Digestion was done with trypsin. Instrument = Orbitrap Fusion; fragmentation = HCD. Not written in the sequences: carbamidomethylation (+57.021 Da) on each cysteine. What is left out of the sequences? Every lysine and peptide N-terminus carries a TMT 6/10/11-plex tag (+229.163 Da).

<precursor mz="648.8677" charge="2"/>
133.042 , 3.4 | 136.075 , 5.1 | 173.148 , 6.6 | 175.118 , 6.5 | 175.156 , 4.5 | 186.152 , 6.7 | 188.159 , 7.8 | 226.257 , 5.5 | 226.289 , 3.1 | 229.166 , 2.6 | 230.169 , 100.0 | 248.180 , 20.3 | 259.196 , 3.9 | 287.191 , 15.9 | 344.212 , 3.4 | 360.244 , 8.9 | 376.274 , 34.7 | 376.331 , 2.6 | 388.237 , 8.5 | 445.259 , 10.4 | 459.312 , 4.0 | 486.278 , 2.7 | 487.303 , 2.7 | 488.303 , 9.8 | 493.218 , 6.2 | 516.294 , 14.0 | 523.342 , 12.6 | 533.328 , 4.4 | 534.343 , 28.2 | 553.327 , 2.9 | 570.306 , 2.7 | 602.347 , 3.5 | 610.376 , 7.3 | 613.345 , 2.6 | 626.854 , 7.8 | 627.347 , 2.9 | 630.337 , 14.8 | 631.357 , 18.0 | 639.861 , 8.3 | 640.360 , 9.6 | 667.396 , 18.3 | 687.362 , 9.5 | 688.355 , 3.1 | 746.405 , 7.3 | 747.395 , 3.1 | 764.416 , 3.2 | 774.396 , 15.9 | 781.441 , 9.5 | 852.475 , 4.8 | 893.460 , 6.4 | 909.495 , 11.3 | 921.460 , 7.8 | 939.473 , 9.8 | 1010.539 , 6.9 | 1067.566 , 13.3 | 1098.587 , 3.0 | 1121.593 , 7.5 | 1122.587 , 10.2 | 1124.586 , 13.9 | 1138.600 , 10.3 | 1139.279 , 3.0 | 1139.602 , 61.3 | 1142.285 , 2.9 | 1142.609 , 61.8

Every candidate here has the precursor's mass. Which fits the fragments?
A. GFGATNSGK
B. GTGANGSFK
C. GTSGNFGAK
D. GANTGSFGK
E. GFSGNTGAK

B, GTGANGSFK.

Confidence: 99%
Annotated peaks:
376.27 y1
523.34 y2
610.38 y3
667.40 y4
781.44 y5
852.48 y6
909.50 y7
1010.54 y8
287.19 b1
388.24 b2
445.26 b3
516.29 b4
630.34 b5
687.36 b6
774.40 b7
921.46 b8
764.42 y5-NH3
259.20 a1
360.24 a2
488.30 a4
602.35 a5
893.46 a8
639.86 prec-H2O++
640.36 prec-NH3++
230.17 tag ion